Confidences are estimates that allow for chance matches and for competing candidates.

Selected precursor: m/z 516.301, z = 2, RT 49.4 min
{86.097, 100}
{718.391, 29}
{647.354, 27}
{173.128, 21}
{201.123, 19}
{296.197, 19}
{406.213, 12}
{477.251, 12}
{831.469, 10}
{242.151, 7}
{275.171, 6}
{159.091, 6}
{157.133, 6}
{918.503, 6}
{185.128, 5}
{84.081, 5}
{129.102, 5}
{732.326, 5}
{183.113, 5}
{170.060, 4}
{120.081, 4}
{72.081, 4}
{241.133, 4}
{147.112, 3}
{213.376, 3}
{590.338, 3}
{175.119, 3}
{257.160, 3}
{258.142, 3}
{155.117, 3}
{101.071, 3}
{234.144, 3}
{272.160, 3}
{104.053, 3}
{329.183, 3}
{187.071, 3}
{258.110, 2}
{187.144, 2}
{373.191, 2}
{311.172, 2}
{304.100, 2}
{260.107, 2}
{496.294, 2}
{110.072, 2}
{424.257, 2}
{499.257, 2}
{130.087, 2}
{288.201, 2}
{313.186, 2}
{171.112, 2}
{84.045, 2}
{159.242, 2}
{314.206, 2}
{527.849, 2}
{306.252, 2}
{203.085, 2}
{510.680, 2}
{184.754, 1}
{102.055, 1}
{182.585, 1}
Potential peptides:
  LSLAGIAMQK: 0.99
Calculated monoisotopic mass: 1030.5845 Da; Explained intensity: 83%; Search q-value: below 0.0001; Measured neutral mass: 1030.587 Da; Residues whose order the peaks leave open: none
Explained peaks: 86.097 is imm(L/I); 718.391 is y7; 647.354 is y6; 173.128 is a2; 201.123 is b2; 296.197 is b3-18; 406.213 is y3; 477.251 is y4; 831.469 is y8; 242.151 is int(LAG); 275.171 is y2; 157.133 is int(LA-28); 918.503 is y9; 185.128 is int(LA); 84.081 is imm(K-17); 129.102 is y1-18; 183.113 is b2-18; 147.112 is y1; 590.338 is y5; 257.160 is y2-18; 258.142 is y2-17; 101.071 is imm(Q); 272.160 is int(SLA); 104.053 is imm(M); 329.183 is int(SLAG); 373.191 is int(GIAM); 260.107 is int(MQ); 424.257 is b5-18; 130.087 is y1-17; 313.186 is int(AGIA); 171.112 is int(GI); 84.045 is imm(Q-17); 314.206 is b3; 203.085 is int(AM)

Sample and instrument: The sample comes from Maribacter sp. MAR_2009_72. The sample was digested using trypsin. Spectra were recorded on Q Exactive HF using HCD fragmentation.